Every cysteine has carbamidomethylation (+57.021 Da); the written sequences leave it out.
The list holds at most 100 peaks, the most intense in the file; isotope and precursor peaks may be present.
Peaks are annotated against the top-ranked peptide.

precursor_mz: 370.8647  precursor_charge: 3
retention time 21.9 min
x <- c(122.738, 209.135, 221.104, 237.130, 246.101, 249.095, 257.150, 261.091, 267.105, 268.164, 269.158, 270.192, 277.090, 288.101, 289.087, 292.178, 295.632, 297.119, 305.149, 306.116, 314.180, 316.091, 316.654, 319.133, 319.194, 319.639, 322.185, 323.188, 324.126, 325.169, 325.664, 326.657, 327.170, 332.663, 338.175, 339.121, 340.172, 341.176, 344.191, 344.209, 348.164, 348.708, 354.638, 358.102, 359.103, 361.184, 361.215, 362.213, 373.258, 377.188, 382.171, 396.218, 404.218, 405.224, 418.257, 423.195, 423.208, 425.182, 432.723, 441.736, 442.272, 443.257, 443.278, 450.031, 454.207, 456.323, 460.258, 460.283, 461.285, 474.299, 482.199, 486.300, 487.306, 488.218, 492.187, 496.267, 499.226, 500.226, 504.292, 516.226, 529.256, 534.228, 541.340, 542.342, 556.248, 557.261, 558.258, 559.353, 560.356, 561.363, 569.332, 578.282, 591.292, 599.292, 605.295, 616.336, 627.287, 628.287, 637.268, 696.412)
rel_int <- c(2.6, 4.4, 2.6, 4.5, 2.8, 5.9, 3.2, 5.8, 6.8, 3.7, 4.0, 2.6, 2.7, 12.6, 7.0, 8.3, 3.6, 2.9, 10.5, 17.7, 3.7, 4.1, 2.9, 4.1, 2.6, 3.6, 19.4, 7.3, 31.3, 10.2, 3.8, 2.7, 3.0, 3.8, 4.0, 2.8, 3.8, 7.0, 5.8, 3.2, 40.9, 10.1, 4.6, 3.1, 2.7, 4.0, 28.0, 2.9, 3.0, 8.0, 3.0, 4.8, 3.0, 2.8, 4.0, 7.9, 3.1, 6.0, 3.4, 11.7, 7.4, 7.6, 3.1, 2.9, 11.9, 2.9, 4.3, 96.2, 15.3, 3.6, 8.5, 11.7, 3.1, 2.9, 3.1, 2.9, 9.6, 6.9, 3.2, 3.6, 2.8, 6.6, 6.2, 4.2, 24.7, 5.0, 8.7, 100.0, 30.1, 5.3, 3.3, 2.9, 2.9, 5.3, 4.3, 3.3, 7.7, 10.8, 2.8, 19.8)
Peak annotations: 361.215 -> y3 +SVR, 460.283 -> y4 +V, 559.353 -> y5 +V, 696.412 -> y6 +H, 348.708 -> y6²⁺, 441.736 -> y8²⁺ +GE, 344.191 -> y3-NH3, 442.272 -> y4-H2O, 443.257 -> y4-NH3, 541.340 -> y5-H2O, 404.218 -> y7-H2O²⁺, 534.228 -> b5-H2O, 306.116 -> internal GEH-H2O, 324.126 -> internal GEH, 423.195 -> internal VGEH, 443.278 -> y4-H2O+i, 461.285 -> y4+i, 542.342 -> y5-H2O+i, 560.356 -> y5+i, 561.363 -> y5+2i
Sequence: EVGEHVVSVR
Confidence: 99%
Alternative assignments: nothing close
Monoisotopic mass: 1109.5829 Da; Explained intensity: 48%; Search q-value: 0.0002; Neutral mass: 1109.572 Da

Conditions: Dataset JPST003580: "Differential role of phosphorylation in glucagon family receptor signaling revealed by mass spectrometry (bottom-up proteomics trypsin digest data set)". The analysed material came from Homo sapiens. Sample conditions: strain: FreeStyle 293-F; material: cells; treatment: vehicle (DMSO); time: 10 min. The protease here was trypsin.